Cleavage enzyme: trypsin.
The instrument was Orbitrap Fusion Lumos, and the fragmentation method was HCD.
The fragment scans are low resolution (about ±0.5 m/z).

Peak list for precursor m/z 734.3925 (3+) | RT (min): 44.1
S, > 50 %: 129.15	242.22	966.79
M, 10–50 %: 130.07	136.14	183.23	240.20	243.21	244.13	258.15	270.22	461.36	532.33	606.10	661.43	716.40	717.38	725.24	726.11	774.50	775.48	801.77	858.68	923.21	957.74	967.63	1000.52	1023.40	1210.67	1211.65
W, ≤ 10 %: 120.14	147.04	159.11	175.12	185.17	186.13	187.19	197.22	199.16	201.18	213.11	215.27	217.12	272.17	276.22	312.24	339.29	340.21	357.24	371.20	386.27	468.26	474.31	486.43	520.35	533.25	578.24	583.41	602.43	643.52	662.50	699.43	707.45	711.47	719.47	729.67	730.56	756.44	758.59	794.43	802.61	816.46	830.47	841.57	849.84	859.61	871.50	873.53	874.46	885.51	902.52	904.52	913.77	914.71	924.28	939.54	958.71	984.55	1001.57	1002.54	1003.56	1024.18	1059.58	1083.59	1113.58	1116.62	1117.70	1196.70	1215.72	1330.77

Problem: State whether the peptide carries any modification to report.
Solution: Yes, carbamidomethylation on the N-terminus.

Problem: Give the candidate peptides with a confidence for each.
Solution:
#1 [Carbamidomethyl]-VISELSGKDVNEVIEAGKEK: 0.85
#2 something else: 0.15

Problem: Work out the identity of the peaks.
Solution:
129.15,a1 or y1-H2O
147.04,y1
242.22,a2
258.15,y2-H2O
270.22,b2
276.22,y2
339.29,b3-H2O
357.24,b3
386.27,y3-H2O
461.36,y4
468.26,b4-H2O
486.43,b4
532.33,y5
533.25,y5 M+1
661.43,y6
662.50,y6 M+1
756.44,y7-H2O
758.59,y14 2+
774.50,y7
775.48,y7 M+1
858.68,y16 2+
871.50,b8
873.53,y8
874.46,y8 M+1
923.21,y17 2+
957.74,y18-H2O 2+
966.79,y18 2+
984.55,y9-H2O
1002.54,y9
1023.40,y19 2+
1116.62,y10
1117.70,y10 M+1
1215.72,y11
1330.77,y12

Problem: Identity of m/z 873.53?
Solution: The identity of the m/z 873.53 peak is y8: the last 8 residues (VIEAGKEK), charge 1+.

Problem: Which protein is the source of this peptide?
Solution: Large ribosomal subunit protein P2 (A0A913Y944), residues 42 to 61.

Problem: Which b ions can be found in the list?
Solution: b2, b3, b4 and b8.